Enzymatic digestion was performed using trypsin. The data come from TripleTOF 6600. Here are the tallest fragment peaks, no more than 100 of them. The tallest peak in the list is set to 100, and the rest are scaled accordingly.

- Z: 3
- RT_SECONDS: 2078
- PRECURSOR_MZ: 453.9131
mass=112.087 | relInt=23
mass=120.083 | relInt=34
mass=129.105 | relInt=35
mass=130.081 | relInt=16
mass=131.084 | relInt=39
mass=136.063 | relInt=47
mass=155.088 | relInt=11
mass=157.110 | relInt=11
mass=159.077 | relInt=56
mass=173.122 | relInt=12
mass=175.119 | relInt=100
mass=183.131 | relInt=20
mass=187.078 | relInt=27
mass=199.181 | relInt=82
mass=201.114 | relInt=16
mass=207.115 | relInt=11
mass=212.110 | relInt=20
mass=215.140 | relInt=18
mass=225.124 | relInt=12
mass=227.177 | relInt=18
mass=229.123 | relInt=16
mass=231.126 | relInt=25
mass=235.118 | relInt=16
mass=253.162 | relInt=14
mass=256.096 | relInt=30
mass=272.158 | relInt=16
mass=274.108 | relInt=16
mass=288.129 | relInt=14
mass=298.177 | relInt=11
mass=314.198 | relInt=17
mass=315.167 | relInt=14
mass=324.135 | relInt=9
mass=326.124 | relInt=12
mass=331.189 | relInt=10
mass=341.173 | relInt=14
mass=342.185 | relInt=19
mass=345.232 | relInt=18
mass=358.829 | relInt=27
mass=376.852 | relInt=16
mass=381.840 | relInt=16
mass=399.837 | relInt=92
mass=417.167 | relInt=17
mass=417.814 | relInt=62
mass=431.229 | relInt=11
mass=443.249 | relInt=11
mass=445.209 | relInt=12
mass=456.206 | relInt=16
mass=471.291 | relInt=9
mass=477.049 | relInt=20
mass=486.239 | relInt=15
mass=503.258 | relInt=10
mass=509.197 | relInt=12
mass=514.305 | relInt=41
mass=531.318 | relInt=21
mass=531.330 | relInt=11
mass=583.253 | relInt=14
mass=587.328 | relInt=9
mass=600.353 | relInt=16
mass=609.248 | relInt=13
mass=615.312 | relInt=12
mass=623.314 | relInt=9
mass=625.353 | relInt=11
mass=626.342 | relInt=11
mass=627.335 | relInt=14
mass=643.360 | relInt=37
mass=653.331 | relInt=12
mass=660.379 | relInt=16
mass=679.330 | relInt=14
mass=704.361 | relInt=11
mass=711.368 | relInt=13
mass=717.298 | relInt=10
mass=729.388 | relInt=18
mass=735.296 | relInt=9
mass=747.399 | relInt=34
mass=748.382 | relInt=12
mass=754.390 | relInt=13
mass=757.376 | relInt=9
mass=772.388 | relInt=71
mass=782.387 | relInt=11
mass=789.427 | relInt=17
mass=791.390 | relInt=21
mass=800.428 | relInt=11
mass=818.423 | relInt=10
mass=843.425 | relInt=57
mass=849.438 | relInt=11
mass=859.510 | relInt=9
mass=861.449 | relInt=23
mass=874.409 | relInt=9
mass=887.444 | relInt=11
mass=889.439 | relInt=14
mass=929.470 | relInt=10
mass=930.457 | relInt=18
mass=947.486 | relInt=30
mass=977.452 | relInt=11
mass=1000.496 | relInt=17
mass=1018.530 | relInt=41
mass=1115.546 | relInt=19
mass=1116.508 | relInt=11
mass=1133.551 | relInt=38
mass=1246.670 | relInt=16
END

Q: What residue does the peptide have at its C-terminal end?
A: It is arginine (R).

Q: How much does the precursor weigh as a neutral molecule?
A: By the relation M = (m/z − 1.00728) × 3, M is 1358.717 Da.

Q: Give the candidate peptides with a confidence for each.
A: LLDASAEESLRR
Probability: 99%
Also possible: none found

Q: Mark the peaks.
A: {"175.12": "y_1", "199.18": "a_2", "772.39": "y_6-NH3", "843.43": "y_7-NH3", "514.31": "y_4-NH3", "1018.53": "y_9", "1133.55": "y_10", "643.36": "y_5-NH3", "947.49": "y_8", "112.09": "immonium R-NH3", "1115.55": "y_10-H2O", "227.18": "b_2", "930.46": "y_8-NH3", "314.20": "y_2-NH3", "789.43": "y_6", "660.38": "y_5", "615.31": "y_11-NH3++", "157.11": "y_1-H2O", "1116.51": "y_10-NH3", "531.33": "y_4", "929.47": "y_8-H2O"}

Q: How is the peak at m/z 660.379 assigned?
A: m/z 660.379: y_5, the last 5 residues (ESLRR), charge 1+.

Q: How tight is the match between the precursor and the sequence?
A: The calculated m/z equals 453.9124; accordingly, the error equals +1.5 ppm.